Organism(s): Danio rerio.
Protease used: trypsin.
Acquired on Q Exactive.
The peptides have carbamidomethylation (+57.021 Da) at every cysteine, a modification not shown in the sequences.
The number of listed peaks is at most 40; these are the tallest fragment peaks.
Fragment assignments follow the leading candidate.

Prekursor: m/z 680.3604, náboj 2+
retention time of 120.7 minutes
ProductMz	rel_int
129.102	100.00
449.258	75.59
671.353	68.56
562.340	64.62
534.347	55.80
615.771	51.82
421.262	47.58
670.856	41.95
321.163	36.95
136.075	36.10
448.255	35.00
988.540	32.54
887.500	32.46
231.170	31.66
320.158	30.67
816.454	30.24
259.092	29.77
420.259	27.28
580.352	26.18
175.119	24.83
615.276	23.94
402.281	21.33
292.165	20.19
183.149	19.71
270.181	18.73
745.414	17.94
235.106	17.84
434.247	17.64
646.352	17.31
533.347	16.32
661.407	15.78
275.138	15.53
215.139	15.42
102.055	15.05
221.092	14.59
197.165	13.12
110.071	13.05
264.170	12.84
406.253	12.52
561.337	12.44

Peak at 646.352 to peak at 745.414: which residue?
That is a gap of 99.062, so it matches valine (V) (residue mass 99.068).

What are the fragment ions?
402.281,y3
646.352,y5
745.414,y6
816.454,y7
887.500,y8
988.540,y9
259.092,b2
129.102,y1-H2O
102.055,a1
671.353,precursor-H2O++

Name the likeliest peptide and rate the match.
- EELTAAVEDVRK: 99%

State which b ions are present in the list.
b2.

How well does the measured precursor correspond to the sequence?
The theoretical m/z is 680.3594, which gives an error of +1.5 ppm.

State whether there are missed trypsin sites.
1 (after R11).